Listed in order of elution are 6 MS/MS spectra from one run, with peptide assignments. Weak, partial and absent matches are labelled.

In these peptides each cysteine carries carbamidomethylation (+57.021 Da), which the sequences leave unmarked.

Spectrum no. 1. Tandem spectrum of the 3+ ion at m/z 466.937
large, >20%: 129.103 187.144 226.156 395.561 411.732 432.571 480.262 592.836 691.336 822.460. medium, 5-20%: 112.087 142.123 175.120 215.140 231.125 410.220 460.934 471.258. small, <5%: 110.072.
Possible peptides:
1. LTPKHPSTHKPR (0.90)
Formula: C62H103N21O16; Calculated monoisotopic mass: 1397.7892 Da; Share of listed intensity explained: 62%
Peaks accounted for:
* 110.072 = imm(H)
* 112.087 = imm(R-NH3)
* 175.120 = y1
* 187.144 = a2
* 215.140 = b2
* 226.156 = int(PK)
* 395.561 = y10 3+
* 411.732 = y7 2+
* 460.934 = precursor-H2O 3+
* 471.258 = y8-H2O 2+
* 480.262 = y8 2+
* 592.836 = y10 2+
* 822.460 = y7

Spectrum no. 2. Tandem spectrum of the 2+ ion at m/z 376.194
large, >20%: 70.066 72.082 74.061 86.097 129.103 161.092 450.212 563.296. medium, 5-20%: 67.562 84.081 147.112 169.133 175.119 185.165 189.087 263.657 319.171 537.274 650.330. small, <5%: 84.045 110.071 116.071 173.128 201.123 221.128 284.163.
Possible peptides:
1. TSIMSGR (0.90)
Formula: C29H54N10O11S; Calculated monoisotopic mass: 750.3694 Da; Share of listed intensity explained: 67%
Peaks accounted for:
* 74.061 = a1
* 86.097 = imm(L/I)
* 161.092 = a2
* 173.128 = int(SI-CO)
* 175.119 = y1
* 189.087 = b2
* 201.123 = int(SI)
* 284.163 = b3-H2O
* 319.171 = y3
* 450.212 = y4
* 563.296 = y5
* 650.330 = y6

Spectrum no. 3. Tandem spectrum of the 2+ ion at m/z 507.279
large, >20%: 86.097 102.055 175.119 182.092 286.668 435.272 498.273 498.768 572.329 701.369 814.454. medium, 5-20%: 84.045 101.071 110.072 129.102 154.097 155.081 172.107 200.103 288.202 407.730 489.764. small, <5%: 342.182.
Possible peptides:
1. QALEHFIR (0.99)
Formula: C46H72N14O12; Calculated monoisotopic mass: 1012.5454 Da; Share of listed intensity explained: 95%
Peaks accounted for:
* 84.045 = imm(E-H2O)
* 86.097 = imm(L/I)
* 101.071 = a1
* 102.055 = imm(E)
* 110.072 = imm(H)
* 172.107 = a2
* 175.119 = y1
* 182.092 = b2-H2O
* 200.103 = b2
* 286.668 = y4 2+
* 288.202 = y2
* 342.182 = y5-H2O 2+
* 407.730 = y6 2+
* 435.272 = y3
* 498.273 = precursor-H2O 2+
* 498.768 = precursor-NH3 2+
* 572.329 = y4
* 701.369 = y5
* 814.454 = y6

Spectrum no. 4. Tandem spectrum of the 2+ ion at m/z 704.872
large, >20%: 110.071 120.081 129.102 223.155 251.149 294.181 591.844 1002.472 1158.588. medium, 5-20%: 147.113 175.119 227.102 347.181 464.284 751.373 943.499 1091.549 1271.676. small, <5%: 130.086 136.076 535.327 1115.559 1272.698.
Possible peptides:
1. HLNTNFFAGLFK (0.99)
Formula: C68H97N17O16; Calculated monoisotopic mass: 1407.7299 Da; Share of listed intensity explained: 83%
Peaks accounted for:
* 110.071 = imm(H)
* 120.081 = imm(F)
* 129.102 = y1-H2O
* 130.086 = y1-NH3
* 147.113 = y1
* 223.155 = a2
* 251.149 = b2
* 294.181 = y2
* 347.181 = b3-H2O
* 464.284 = y4
* 535.327 = y5
* 943.499 = y8
* 1002.472 = b9
* 1115.559 = b10
* 1158.588 = y10
* 1271.676 = y11

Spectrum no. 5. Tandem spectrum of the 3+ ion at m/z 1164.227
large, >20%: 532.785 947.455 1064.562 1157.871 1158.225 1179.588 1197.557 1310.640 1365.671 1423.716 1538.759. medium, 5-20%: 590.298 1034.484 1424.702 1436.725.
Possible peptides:
1. RGEYDLNVSYLIDNQSSQAWSGNMFAQLKR (0.60)
Peaks accounted for:
* 532.785 = y9 2+
* 947.455 = b8
* 1034.484 = b9
* 1064.562 = y9
* 1158.225 = precursor-H2O 3+
* 1197.557 = b10
* 1310.640 = b11
* 1423.716 = b12

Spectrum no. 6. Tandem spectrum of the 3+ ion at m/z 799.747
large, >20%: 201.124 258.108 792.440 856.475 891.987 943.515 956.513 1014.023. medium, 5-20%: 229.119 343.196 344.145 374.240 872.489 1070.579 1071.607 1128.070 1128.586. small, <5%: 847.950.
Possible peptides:
1. AADLDEAQAQEALKAAENALNLK (0.99)
Formula: C101H169N29O38; Calculated monoisotopic mass: 2396.2183 Da; Share of listed intensity explained: 94%
Peaks accounted for:
* 201.124 = int(DL-CO)
* 229.119 = int(DL)
* 258.108 = b3
* 344.145 = int(DLD)
* 374.240 = y3
* 792.440 = y15 2+
* 847.950 = y16-NH3 2+
* 856.475 = y16 2+
* 872.489 = y8
* 891.987 = y17 2+
* 943.515 = y9
* 956.513 = y18 2+
* 1014.023 = y19 2+
* 1070.579 = y20 2+
* 1071.607 = y10
* 1128.070 = y21 2+

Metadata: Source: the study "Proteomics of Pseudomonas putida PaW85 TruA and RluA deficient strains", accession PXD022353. The sample derives from Pseudomonas putida KT2440. Sample details: strain: PaW85 (KT2440 isogenic); material: whole cells; genotype: wild type; medium: M9 glucose + casamino acids; time: mid-log phase. Proteins were digested with trypsin. Analysis was carried out on LTQ Orbitrap XL.